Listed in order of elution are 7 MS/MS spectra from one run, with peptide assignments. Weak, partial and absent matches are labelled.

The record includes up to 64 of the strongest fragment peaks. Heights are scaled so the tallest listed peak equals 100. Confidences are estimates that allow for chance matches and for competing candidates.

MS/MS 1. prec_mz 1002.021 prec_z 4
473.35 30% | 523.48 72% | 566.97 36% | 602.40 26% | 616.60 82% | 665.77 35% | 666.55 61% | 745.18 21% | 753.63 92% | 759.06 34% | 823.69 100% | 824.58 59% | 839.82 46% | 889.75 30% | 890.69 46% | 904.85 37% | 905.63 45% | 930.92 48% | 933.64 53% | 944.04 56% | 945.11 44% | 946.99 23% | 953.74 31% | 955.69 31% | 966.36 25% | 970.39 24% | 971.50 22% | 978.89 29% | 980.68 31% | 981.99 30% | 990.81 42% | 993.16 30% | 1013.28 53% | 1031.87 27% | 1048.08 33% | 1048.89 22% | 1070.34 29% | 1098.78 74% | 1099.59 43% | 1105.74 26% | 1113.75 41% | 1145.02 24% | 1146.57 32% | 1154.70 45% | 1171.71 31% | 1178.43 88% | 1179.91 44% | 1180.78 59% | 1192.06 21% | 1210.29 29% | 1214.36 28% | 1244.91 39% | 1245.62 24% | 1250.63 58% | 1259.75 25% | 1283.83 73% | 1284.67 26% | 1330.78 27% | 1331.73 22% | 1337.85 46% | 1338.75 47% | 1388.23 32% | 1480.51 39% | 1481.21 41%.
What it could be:
- (+229.16)-DVEK(+229.16)DSVVWEYTDNSTGDTSSAK(+229.16)EEAPK(+229.16) picked at isotope +1 (0.95)
Matched intensity: 38%
Backbone bonds with an ion: 14 of 27
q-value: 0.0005
Fragment annotation:
473.35 30% y2 | 523.48 72% b5++ | 566.97 36% b6++ | 602.40 26% ? | 616.60 82% ? | 665.77 35% ? | 666.55 61% ? | 745.18 21% ? | 753.63 92% y10++ | 759.06 34% b9++ | 823.69 100% b10++ | 824.58 59% ? | 839.82 46% ? | 889.75 30% ? | 890.69 46% ? | 904.85 37% ? | 905.63 45% ? | 930.92 48% ? | 933.64 53% y14++ | 944.04 56% ? | 945.11 44% ? | 946.99 23% ? | 953.74 31% ? | 955.69 31% b12++ | 966.36 25% ? | 970.39 24% ? | 971.50 22% ? | 978.89 29% ? | 980.68 31% ? | 981.99 30% ? | 990.81 42% y15++ | 993.16 30% ? | 1013.28 53% b13++ | 1031.87 27% ? | 1048.08 33% y16++ | 1048.89 22% ? | 1070.34 29% b14++ | 1098.78 74% y17++ | 1099.59 43% ? | 1105.74 26% ? | 1113.75 41% b15++ | 1145.02 24% y25+++ | 1146.57 32% ? | 1154.70 45% ? | 1171.71 31% ? | 1178.43 88% ? | 1179.91 44% y18++ | 1180.78 59% ? | 1192.06 21% ? | 1210.29 29% b27+++ | 1214.36 28% ? | 1244.91 39% y19++ | 1245.62 24% ? | 1250.63 58% ? | 1259.75 25% ? | 1283.83 73% ? | 1284.67 26% ? | 1330.78 27% b8 | 1331.73 22% b8 13C | 1337.85 46% y20++ | 1338.75 47% ? | 1388.23 32% ? | 1480.51 39% y23++ | 1481.21 41% ?.

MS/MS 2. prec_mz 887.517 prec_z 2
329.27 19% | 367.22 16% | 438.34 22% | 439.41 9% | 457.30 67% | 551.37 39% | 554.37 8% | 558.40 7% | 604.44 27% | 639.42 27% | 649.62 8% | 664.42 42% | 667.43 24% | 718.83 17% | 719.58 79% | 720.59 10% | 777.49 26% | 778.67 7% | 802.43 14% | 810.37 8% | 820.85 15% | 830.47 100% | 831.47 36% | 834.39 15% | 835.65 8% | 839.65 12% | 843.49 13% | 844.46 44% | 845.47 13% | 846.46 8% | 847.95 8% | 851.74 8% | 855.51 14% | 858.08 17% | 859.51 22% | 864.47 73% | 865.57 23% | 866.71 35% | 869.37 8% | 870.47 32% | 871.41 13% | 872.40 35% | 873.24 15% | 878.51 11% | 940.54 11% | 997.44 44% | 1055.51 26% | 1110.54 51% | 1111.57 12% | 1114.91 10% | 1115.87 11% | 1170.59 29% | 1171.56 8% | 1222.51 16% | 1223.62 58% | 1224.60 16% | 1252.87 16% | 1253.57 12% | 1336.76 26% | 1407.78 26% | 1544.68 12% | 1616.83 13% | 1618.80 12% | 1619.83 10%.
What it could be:
- (+229.16)-HALIIYDDLS(+27.99)K(+229.16) (0.85)
Matched intensity: 41%
Backbone bonds with an ion: 8 of 10
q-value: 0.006
Fragment annotation:
329.27 19% ? | 367.22 16% b1 | 438.34 22% b2 | 439.41 9% b2 13C | 457.30 67% ? | 551.37 39% b3 | 554.37 8% ? | 558.40 7% ? | 604.44 27% y3 | 639.42 27% ? | 649.62 8% ? | 664.42 42% b4 | 667.43 24% ? | 718.83 17% ? | 719.58 79% y4 | 720.59 10% y4 13C | 777.49 26% b5 | 778.67 7% b5 13C | 802.43 14% ? | 810.37 8% ? | 820.85 15% ? | 830.47 100% ? | 831.47 36% ? | 834.39 15% y5 | 835.65 8% ? | 839.65 12% ? | 843.49 13% ? | 844.46 44% ? | 845.47 13% ? | 846.46 8% ? | 847.95 8% ? | 851.74 8% ? | 855.51 14% ? | 858.08 17% ? | 859.51 22% ? | 864.47 73% ? | 865.57 23% ? | 866.71 35% ? | 869.37 8% ? | 870.47 32% ? | 871.41 13% ? | 872.40 35% ? | 873.24 15% ? | 878.51 11% precursor-H2O++ | 940.54 11% b6 | 997.44 44% y6 | 1055.51 26% b7 | 1110.54 51% y7 | 1111.57 12% y7 13C | 1114.91 10% ? | 1115.87 11% ? | 1170.59 29% b8 | 1171.56 8% b8 13C | 1222.51 16% ? | 1223.62 58% y8 | 1224.60 16% y8 13C | 1252.87 16% ? | 1253.57 12% ? | 1336.76 26% y9 | 1407.78 26% y10 | 1544.68 12% ? | 1616.83 13% ? | 1618.80 12% ? | 1619.83 10% ?.

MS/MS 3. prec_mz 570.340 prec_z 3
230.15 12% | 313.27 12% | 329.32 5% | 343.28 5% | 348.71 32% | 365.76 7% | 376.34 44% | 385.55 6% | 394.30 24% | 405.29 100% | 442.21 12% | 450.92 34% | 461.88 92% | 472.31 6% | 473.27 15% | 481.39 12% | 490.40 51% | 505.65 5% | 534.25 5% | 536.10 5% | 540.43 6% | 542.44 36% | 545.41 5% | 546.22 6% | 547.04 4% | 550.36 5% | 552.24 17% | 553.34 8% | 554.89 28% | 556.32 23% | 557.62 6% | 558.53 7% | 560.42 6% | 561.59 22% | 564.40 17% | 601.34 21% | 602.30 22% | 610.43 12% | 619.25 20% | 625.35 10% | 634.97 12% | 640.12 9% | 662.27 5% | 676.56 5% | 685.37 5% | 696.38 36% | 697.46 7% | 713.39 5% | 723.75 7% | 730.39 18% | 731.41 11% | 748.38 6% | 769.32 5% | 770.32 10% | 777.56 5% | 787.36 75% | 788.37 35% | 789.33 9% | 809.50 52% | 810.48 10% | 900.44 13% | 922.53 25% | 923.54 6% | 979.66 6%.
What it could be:
- (+229.16)-LPANALLGE(-18.01)ENK(+229.16) (0.70)
- (+229.16)-LPANALLGEE(-18.01)NK(+229.16) (0.15)
Localization is not certain.
Fragment annotation (top candidate):
230.15 12% ? | 313.27 12% b4++ | 329.32 5% ? | 343.28 5% b1 | 348.71 32% b5++ | 365.76 7% y4++ | 376.34 44% y1 | 385.55 6% ? | 394.30 24% y5++ | 405.29 100% b6++ | 442.21 12% ? | 450.92 34% y6++ | 461.88 92% b7++ | 472.31 6% y2-H2O | 473.27 15% y2-NH3 | 481.39 12% b8-H2O++ | 490.40 51% b8++ or y2 | 505.65 5% ? | 534.25 5% ? | 536.10 5% ? | 540.43 6% ? | 542.44 36% ? | 545.41 5% ? | 546.22 6% ? | 547.04 4% ? | 550.36 5% ? | 552.24 17% ? | 553.34 8% ? | 554.89 28% ? | 556.32 23% ? | 557.62 6% ? | 558.53 7% ? | 560.42 6% ? | 561.59 22% ? | 564.40 17% precursor-H2O+++ | 601.34 21% y3-H2O or b10-H2O++ | 602.30 22% y3-NH3 | 610.43 12% b10++ | 619.25 20% y3 | 625.35 10% b4 | 634.97 12% ? | 640.12 9% ? | 662.27 5% ? | 676.56 5% ? | 685.37 5% ? | 696.38 36% b5 | 697.46 7% b5 13C | 713.39 5% y4-NH3 | 723.75 7% ? | 730.39 18% y4 | 731.41 11% ? | 748.38 6% ? | 769.32 5% y5-H2O | 770.32 10% y5-NH3 | 777.56 5% ? | 787.36 75% y5 | 788.37 35% y5 13C | 789.33 9% ? | 809.50 52% b6 | 810.48 10% b6 13C | 900.44 13% y6 | 922.53 25% b7 | 923.54 6% b7 13C | 979.66 6% b8.

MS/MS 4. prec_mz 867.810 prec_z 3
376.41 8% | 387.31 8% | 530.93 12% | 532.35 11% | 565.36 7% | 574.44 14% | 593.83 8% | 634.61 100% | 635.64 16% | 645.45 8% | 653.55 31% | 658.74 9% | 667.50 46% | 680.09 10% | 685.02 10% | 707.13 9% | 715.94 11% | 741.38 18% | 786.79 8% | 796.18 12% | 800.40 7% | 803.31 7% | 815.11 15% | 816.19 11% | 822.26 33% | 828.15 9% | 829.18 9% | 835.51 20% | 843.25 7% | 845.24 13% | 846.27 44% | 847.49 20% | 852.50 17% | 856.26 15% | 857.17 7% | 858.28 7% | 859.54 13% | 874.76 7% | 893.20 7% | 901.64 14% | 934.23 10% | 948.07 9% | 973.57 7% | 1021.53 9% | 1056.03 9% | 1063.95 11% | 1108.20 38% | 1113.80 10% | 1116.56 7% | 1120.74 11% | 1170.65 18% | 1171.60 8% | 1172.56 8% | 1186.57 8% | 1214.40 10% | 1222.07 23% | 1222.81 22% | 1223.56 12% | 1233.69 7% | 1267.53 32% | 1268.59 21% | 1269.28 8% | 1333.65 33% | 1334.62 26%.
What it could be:
- (+229.16)-K(+229.16)QESESWPPEAC(+125.05)LGVK(+229.16) picked at isotope +1 (0.99)
Matched intensity: 39%
Backbone bonds with an ion: 10 of 15
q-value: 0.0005
Fragment annotation:
376.41 8% y1 | 387.31 8% ? | 530.93 12% b5++ | 532.35 11% y3 | 565.36 7% ? | 574.44 14% b6++ | 593.83 8% ? | 634.61 100% y9++ | 635.64 16% ? | 645.45 8% y4 | 653.55 31% ? | 658.74 9% ? | 667.50 46% b7++ | 680.09 10% ? | 685.02 10% ? | 707.13 9% ? | 715.94 11% b8++ | 741.38 18% ? | 786.79 8% ? | 796.18 12% ? | 800.40 7% ? | 803.31 7% ? | 815.11 15% ? | 816.19 11% ? | 822.26 33% ? | 828.15 9% ? | 829.18 9% b10++ | 835.51 20% y12++ | 843.25 7% ? | 845.24 13% ? | 846.27 44% ? | 847.49 20% ? | 852.50 17% ? | 856.26 15% ? | 857.17 7% ? | 858.28 7% ? | 859.54 13% ? | 874.76 7% ? | 893.20 7% ? | 901.64 14% ? | 934.23 10% ? | 948.07 9% ? | 973.57 7% ? | 1021.53 9% ? | 1056.03 9% ? | 1063.95 11% b14++ | 1108.20 38% ? | 1113.80 10% ? | 1116.56 7% ? | 1120.74 11% ? | 1170.65 18% y8 | 1171.60 8% y8 13C | 1172.56 8% ? | 1186.57 8% ? | 1214.40 10% ? | 1222.07 23% ? | 1222.81 22% ? | 1223.56 12% ? | 1233.69 7% ? | 1267.53 32% y9 | 1268.59 21% y9 13C | 1269.28 8% ? | 1333.65 33% b7 | 1334.62 26% b7 13C.

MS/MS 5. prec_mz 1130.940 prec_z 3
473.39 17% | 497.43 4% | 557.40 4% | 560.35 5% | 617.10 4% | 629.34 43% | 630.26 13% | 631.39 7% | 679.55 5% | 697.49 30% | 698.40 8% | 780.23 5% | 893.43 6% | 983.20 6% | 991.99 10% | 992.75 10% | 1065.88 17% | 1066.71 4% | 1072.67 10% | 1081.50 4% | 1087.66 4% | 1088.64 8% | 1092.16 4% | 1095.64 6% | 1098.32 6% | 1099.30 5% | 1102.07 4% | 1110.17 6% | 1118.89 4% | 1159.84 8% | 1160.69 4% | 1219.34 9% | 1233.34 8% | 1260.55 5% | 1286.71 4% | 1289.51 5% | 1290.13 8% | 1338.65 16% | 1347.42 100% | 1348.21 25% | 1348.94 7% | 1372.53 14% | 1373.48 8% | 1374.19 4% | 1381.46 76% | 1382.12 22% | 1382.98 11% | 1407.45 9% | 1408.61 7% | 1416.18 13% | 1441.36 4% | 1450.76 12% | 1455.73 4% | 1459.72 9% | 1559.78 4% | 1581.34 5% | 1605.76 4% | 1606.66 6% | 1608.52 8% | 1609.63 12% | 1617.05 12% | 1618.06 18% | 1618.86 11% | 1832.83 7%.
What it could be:
- (+229.16)-ARGDGPWYQFPTPEK(+229.16)EFIDHSPK(+229.16) picked at isotope +1 (0.60)
- (+229.16)-ARGDGPWYQ(+0.98)FPTPEK(+229.16)EFIDHSPK(+229.16) (0.35)
Deamidation and a 13C precursor both add about 1 Da.
Fragment annotation (top candidate):
473.39 17% y2 | 497.43 4% b3-NH3 | 557.40 4% ? | 560.35 5% y3 | 617.10 4% ? | 629.34 43% b4 | 630.26 13% b4 13C | 631.39 7% ? | 679.55 5% y4-H2O | 697.49 30% y4 | 698.40 8% y4 13C | 780.23 5% y9++ | 893.43 6% ? | 983.20 6% y13-H2O++ | 991.99 10% y13++ | 992.75 10% ? | 1065.88 17% y14++ | 1066.71 4% ? | 1072.67 10% y7 | 1081.50 4% ? | 1087.66 4% ? | 1088.64 8% ? | 1092.16 4% ? | 1095.64 6% ? | 1098.32 6% ? | 1099.30 5% ? | 1102.07 4% ? | 1110.17 6% ? | 1118.89 4% ? | 1159.84 8% b16++ | 1160.69 4% ? | 1219.34 9% ? | 1233.34 8% b17++ | 1260.55 5% b9 | 1286.71 4% ? | 1289.51 5% ? | 1290.13 8% b18++ | 1338.65 16% b19-H2O++ or b19-NH3++ | 1347.42 100% b19++ | 1348.21 25% ? | 1348.94 7% ? | 1372.53 14% ? | 1373.48 8% ? | 1374.19 4% ? | 1381.46 76% y19++ | 1382.12 22% ? | 1382.98 11% ? | 1407.45 9% ? | 1408.61 7% ? | 1416.18 13% b20++ | 1441.36 4% ? | 1450.76 12% ? | 1455.73 4% ? | 1459.72 9% b21++ | 1559.78 4% ? | 1581.34 5% ? | 1605.76 4% b12 | 1606.66 6% ? | 1608.52 8% ? | 1609.63 12% ? | 1617.05 12% ? | 1618.06 18% ? | 1618.86 11% ? | 1832.83 7% ?.

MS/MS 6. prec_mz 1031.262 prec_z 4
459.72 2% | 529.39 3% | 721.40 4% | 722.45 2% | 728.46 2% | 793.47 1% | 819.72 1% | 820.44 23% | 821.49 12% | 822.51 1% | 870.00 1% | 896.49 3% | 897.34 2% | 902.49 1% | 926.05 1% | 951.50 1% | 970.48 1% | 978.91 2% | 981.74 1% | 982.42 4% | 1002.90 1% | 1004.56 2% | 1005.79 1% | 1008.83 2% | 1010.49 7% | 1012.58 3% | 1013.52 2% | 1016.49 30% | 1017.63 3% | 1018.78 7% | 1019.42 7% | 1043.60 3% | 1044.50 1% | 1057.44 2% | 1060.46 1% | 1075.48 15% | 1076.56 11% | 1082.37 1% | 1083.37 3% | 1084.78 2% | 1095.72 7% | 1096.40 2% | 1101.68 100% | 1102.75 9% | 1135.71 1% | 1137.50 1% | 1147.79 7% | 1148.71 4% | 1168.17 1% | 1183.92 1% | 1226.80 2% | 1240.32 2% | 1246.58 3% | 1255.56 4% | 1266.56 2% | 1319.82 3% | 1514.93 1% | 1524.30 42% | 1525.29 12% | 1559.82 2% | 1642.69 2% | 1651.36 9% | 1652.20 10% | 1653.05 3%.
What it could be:
- (+229.16)-SPSYGVPSAPPTLEGSAEEPFPGGGEGPRPGPSSEQLNR picked at isotope +1 (0.85)
Matched intensity: 57%
Backbone bonds with an ion: 8 of 38
Fragment annotation:
459.72 2% ? | 529.39 3% ? | 721.40 4% b5 | 722.45 2% b5 13C | 728.46 2% ? | 793.47 1% ? | 819.72 1% ? | 820.44 23% b6 | 821.49 12% b6 13C | 822.51 1% ? | 870.00 1% ? | 896.49 3% y18++ | 897.34 2% ? | 902.49 1% ? | 926.05 1% ? | 951.50 1% ? | 970.48 1% ? | 978.91 2% ? | 981.74 1% ? | 982.42 4% ? | 1002.90 1% ? | 1004.56 2% ? | 1005.79 1% ? | 1008.83 2% ? | 1010.49 7% ? | 1012.58 3% ? | 1013.52 2% ? | 1016.49 30% y30+++ | 1017.63 3% ? | 1018.78 7% y20++ | 1019.42 7% ? | 1043.60 3% b19++ | 1044.50 1% ? | 1057.44 2% ? | 1060.46 1% ? | 1075.48 15% b9 | 1076.56 11% b9 13C | 1082.37 1% ? | 1083.37 3% ? | 1084.78 2% y10 | 1095.72 7% ? | 1096.40 2% ? | 1101.68 100% y33+++ | 1102.75 9% ? | 1135.71 1% ? | 1137.50 1% ? | 1147.79 7% y22++ | 1148.71 4% ? | 1168.17 1% ? | 1183.92 1% ? | 1226.80 2% ? | 1240.32 2% ? | 1246.58 3% ? | 1255.56 4% y25++ | 1266.56 2% ? | 1319.82 3% ? | 1514.93 1% ? | 1524.30 42% ? | 1525.29 12% ? | 1559.82 2% ? | 1642.69 2% ? | 1651.36 9% y33++ | 1652.20 10% ? | 1653.05 3% ?.

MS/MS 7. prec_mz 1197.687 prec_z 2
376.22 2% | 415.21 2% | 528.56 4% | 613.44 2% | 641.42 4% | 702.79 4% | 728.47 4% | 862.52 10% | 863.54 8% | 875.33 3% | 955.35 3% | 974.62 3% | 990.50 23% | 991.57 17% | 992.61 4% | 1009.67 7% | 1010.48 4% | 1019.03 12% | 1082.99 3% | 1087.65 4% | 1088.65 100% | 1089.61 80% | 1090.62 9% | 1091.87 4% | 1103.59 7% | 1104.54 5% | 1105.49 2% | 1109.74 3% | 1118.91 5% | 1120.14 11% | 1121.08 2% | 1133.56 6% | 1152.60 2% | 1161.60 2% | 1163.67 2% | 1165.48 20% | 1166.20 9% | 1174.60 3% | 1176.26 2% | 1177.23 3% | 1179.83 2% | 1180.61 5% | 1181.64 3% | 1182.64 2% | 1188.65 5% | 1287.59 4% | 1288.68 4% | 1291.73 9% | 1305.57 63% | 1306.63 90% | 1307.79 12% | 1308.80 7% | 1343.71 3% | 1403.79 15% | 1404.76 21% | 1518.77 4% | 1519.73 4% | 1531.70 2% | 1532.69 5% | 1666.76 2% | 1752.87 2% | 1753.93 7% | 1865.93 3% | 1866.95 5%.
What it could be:
- (+229.16)-QGILSFDLSDPEK(+229.16)EK(+229.16) picked at isotope +1 (0.99)
Matched intensity: 55%
Backbone bonds with an ion: 12 of 14
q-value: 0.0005
Fragment annotation:
376.22 2% y1 | 415.21 2% b2 | 528.56 4% ? | 613.44 2% a4 | 641.42 4% b4 | 702.79 4% ? | 728.47 4% b5 | 862.52 10% y3 | 863.54 8% ? | 875.33 3% b6 | 955.35 3% ? | 974.62 3% y4-NH3 | 990.50 23% b7 | 991.57 17% y4 | 992.61 4% y4 13C | 1009.67 7% ? | 1010.48 4% ? | 1019.03 12% y14++ | 1082.99 3% ? | 1087.65 4% ? | 1088.65 100% y5 | 1089.61 80% y5 13C | 1090.62 9% ? | 1091.87 4% ? | 1103.59 7% b8 | 1104.54 5% b8 13C | 1105.49 2% ? | 1109.74 3% ? | 1118.91 5% ? | 1120.14 11% ? | 1121.08 2% ? | 1133.56 6% ? | 1152.60 2% ? | 1161.60 2% ? | 1163.67 2% ? | 1165.48 20% ? | 1166.20 9% ? | 1174.60 3% ? | 1176.26 2% ? | 1177.23 3% ? | 1179.83 2% ? | 1180.61 5% ? | 1181.64 3% ? | 1182.64 2% ? | 1188.65 5% ? | 1287.59 4% b10-H2O | 1288.68 4% ? | 1291.73 9% ? | 1305.57 63% b10 | 1306.63 90% ? | 1307.79 12% ? | 1308.80 7% ? | 1343.71 3% ? | 1403.79 15% y8 | 1404.76 21% ? | 1518.77 4% y9 | 1519.73 4% y9 13C | 1531.70 2% b12 | 1532.69 5% ? | 1666.76 2% ? | 1752.87 2% y11 | 1753.93 7% ? | 1865.93 3% y12 | 1866.95 5% ?.

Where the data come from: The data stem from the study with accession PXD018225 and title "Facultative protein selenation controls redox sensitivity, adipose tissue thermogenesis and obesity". This one is from Mus musculus. The study developed a mass spectrometric method to detect selenium incorporated into proteins in place of sulfur, focusing on thermogenic adipose tissue in mice. It examined facultative selenocysteine incorporation at cysteine sites such as UCP1 C253 and the effect of dietary selenium supplementation. The protease here was trypsin. The peptide ions were fragmented by CID; the mass spectrometer was LTQ Orbitrap Velos. Fragment m/z values are accurate only to about 0.5.